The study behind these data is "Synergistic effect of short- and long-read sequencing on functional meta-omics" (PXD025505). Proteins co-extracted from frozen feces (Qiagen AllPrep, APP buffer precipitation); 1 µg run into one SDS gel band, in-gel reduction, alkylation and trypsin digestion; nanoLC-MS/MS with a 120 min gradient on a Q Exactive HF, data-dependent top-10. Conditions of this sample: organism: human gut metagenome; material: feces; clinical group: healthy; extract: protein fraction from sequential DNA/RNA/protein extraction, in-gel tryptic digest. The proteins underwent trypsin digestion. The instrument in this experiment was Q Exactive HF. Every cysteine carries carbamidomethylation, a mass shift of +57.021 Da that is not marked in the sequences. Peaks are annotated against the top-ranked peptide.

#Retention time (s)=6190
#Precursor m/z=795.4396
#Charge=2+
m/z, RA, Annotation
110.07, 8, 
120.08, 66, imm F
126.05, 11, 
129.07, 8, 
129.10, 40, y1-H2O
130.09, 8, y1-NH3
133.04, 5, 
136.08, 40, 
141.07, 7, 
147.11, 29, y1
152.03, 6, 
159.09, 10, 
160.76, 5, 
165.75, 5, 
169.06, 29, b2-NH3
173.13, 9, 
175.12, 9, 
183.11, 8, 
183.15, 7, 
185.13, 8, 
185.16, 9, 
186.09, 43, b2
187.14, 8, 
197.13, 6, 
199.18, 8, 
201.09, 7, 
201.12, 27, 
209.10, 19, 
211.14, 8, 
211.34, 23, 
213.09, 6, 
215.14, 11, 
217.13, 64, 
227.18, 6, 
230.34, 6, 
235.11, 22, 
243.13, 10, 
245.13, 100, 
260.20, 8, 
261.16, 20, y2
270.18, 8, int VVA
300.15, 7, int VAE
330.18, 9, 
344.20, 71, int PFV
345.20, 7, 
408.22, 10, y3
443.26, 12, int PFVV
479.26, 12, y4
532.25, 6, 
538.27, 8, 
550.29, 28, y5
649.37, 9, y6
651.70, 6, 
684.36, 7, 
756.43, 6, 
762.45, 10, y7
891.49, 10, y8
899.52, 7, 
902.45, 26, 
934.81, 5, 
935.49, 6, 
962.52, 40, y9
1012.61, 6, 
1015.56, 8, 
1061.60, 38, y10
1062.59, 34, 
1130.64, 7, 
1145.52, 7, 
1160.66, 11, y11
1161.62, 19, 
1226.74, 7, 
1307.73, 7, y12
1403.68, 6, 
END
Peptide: GQPFVVAELVAAFNK
ID confidence: 99%
Elemental formula: C75H116N18O20
Neutral mass: 1588.865 Da
Order not fixed by the main ion series: G1-Q2